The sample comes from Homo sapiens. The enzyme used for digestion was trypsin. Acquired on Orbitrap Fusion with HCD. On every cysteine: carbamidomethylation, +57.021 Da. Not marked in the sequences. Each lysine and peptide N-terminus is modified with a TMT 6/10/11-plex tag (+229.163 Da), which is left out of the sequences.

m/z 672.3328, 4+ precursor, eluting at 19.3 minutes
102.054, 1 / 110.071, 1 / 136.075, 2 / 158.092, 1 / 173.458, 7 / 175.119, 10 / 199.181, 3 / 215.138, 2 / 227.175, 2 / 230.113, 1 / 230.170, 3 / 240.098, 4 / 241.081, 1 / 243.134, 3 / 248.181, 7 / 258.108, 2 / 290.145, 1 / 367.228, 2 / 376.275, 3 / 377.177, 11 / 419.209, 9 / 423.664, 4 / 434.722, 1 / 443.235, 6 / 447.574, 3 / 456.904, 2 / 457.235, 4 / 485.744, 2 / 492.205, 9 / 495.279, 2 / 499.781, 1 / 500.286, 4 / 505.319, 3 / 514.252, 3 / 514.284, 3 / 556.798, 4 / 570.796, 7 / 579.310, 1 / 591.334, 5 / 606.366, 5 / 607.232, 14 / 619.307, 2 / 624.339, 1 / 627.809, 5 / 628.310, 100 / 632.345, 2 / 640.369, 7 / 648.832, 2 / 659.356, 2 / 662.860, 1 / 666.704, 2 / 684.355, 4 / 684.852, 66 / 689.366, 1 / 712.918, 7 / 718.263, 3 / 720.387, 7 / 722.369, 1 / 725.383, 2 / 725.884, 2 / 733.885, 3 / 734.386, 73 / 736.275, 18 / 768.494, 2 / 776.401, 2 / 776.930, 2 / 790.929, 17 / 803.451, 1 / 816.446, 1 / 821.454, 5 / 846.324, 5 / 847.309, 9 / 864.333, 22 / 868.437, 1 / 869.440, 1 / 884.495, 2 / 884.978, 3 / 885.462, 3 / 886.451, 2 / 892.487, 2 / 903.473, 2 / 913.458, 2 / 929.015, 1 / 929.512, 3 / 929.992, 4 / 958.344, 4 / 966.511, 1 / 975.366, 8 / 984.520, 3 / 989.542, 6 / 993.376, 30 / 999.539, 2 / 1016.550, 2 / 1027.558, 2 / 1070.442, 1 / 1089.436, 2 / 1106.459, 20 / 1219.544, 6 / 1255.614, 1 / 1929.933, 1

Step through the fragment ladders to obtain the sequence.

Given a precursor m/z of 672.3328 and a charge of 4+, the neutral mass equals 2685.302 Da.

y series | from C-terminus | start H2O + H+ (19.018):
y1 175.119: +156.101 = R
y2 290.145: +115.026 = D
y3 377.177: +87.032 = S
y4 492.205: +115.028 = D
y5 607.232: +115.027 = D
y6 736.275: +129.043 = E
y7 864.333: +128.058 = Q
y8 993.376: +129.043 = E
y9 1106.459: +113.083 = L/I
y10 1219.544: +113.085 = L/I
From the end of the y ladder to the whole peptide (MH+): 1466.77 = residues not identified by this step

Start at 1.007 (a proton) and follow the b series from the N-terminus:
b1 367.228: +366.221 = H with the terminal +229.16
b3 632.345: +265.117 = a mass that would fit H + Q
b4 689.366: +57.021 = G
b5 776.401: +87.035 = S
b6 913.458: +137.057 = H
b 1255.614: +342.156 = residues not identified by this step

Across the two ladders, b 1255.614 to the complement of y 1219.544: 212.16 = a mass that would fit L/I + V

These singly charged ions give only part of the sequence: H<gap 265.117>GSH<gap 342.156><gap 212.16>LLEQEDDSDR. I and L are not distinguished.

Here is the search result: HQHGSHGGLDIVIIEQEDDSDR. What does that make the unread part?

QH accounts for the 265.117 gap (calc. 265.117).
GGLD accounts for the 342.156 gap (calc. 342.154).
IV accounts for the 212.16 gap (calc. 212.152).
Calculated mass 2685.295 Da; observed 2685.302 Da.

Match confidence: 0.99
Assignments: 628.310 b10++, 734.386 b12++, 684.852 b11++, 993.376 y8, 864.333 y7, 1106.459 y9, 736.275 y6, 790.929 b13++, 607.232 y5, 377.177 y3, 175.119 y1, 847.309 y7-NH3, 419.209 b10+++, 492.205 y4, 975.366 y8-H2O, 570.796 b9++, 1219.544 y10, 846.324 y7-H2O, 240.098 internal EQ-H2O, 423.664 y7-H2O++, 457.235 b6++, 199.181 internal II-CO, 718.263 y6-H2O, 885.462 a6, 514.252 b8++, 230.170 whole tag, 243.134 internal IE, 619.307 b10-H2O++, 485.744 b7++, 913.458 b6, 776.401 b5, 227.175 internal II, 1089.436 y9-NH3, 215.138 internal IE-CO, 632.345 b3, 456.904 b11+++, 903.473 b15-NH3++, 725.884 b12-H2O++ iso1, 725.383 b12-H2O++, 258.108 internal EQ, 367.228 b1, 689.366 b4, 1255.614 b10, 102.054 imm E, 290.145 y2, 110.071 imm H, 230.113 internal EQ-CO, 158.092 y1-NH3